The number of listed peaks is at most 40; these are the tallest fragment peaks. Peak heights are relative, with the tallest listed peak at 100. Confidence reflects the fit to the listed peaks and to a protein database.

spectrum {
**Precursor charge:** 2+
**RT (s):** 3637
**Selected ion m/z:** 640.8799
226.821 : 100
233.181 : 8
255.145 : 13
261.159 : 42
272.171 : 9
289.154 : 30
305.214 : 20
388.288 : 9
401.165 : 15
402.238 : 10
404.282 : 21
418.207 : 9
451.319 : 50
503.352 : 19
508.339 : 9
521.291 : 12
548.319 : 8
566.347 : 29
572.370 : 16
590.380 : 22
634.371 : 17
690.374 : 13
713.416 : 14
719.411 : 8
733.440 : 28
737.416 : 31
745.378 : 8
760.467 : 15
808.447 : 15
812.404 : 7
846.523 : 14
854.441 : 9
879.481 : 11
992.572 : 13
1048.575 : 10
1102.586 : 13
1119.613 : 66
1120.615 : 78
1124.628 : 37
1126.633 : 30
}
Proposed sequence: [+304.2071]-SQ[+0.9840]IVIYPR
Assignment confidence: secure
Modifications: a TMTpro tag on the N-terminus and deamidation on Q2; Calculated mass: 1279.7461 Da; Bonds covered: 5 of 7; Source protein: Uncharacterized protein (Bd2212, Q6ML11); Neutral mass: 1279.745 Da
Assigned peaks: {"y2 +PR": 272.171, "y4 +IY": 548.319, "y6 +IV": 760.467, "b2 +[+304.2071]-SQ[+0.9840]": 521.291, "b3 +I": 634.371, "b4 +V": 733.440, "b5 +I": 846.523, "y2-NH3": 255.145, "y3-NH3": 418.207, "intact tag": 305.214}

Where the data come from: Protein digestion was performed with trypsin. Mass spectrometer used: Orbitrap Fusion Lumos.